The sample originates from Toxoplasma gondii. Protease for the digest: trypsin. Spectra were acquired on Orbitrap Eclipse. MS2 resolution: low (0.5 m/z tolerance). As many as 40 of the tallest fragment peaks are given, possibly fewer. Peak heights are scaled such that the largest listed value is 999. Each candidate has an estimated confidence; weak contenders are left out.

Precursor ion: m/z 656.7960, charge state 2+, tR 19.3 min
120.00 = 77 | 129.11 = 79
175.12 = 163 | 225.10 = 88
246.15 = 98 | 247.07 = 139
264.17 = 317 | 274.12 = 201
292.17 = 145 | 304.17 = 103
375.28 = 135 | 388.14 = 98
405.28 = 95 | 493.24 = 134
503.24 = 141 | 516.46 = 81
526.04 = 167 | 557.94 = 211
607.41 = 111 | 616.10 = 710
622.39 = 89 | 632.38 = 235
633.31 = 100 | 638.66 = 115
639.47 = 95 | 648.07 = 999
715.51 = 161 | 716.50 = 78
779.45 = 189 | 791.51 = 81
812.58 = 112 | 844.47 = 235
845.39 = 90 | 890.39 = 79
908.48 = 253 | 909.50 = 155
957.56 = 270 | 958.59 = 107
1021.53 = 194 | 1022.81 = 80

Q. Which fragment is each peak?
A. 175.12 -> y1; 304.17 -> y2; 375.28 -> y3; 503.24 -> y4; 632.38 -> y5; 779.45 -> y6; 908.48 -> y7; 1021.53 -> y8; 292.17 -> b2; 405.28 -> b3; 890.39 -> y7-H2O; 274.12 -> b2-H2O; 516.46 -> b4-H2O; 264.17 -> a2; 648.07 -> precursor-H2O++; 633.31 -> y5 13C; 909.50 -> y7 13C

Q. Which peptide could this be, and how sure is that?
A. QYLEM[Oxidation]EQAER
Match confidence: 99%